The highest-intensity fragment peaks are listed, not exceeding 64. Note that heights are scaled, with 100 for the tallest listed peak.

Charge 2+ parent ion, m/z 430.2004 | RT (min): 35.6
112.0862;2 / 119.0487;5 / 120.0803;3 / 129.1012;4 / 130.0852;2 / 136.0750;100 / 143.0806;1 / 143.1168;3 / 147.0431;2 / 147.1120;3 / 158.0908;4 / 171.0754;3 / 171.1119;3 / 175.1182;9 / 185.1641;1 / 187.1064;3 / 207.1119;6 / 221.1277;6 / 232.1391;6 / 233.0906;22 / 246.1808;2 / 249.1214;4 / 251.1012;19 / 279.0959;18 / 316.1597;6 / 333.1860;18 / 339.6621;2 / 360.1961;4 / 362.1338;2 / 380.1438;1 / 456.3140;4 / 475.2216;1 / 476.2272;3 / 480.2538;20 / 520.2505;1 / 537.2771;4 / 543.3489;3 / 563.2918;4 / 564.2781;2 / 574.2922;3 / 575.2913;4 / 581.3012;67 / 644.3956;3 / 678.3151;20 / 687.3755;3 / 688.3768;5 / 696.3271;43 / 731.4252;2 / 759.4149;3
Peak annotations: 175.12 [y1 +R], 232.14 [y2 +G], 333.19 [y3 +T], 480.25 [y4 +F], 581.30 [y5 +T], 696.33 [y6 +D], 279.10 [b2 +YD], 380.14 [b3 +T], 158.09 [y1-17], 316.16 [y3-17], 563.29 [y5-18], 564.28 [y5-17], 678.32 [y6-18], 339.66 [y6-18(2+)], 362.13 [b3-18], 251.10 [a2], 221.13 [int. TF-28], 249.12 [int. TF], 112.09 [immonium R-17], 120.08 [immonium F], 136.08 [immonium Y]
Best candidate: YDTFTGR - secure, 99%
PTMs: none
Chemical formula: C38H54N10O13
Calculated mass: 858.3872 Da
Share of listed intensity explained: 77%
Protein match: Uridine phosphorylase (VC_1034, Q9KT71)
Location: 173-179
Protein's organism: Vibrio cholerae
Precursor neutral mass: 858.386 Da
Residues whose order the peaks leave open: none

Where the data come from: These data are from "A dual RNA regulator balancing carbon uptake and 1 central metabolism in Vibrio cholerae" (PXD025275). Organism: Vibrio cholerae O1 biovar El Tor str. N16961. Anti-FLAG co-immunoprecipitation from mid-log LB cultures; SP3 cleanup, reduction, alkylation, trypsin digestion; nanoLC on Acclaim PepMap C18 (50 cm) coupled to Q Exactive Plus; Proteome Discoverer SequestHT search. The digest was prepared with trypsin. Peptides were fragmented with HCD and the spectra were recorded on Q Exactive Plus.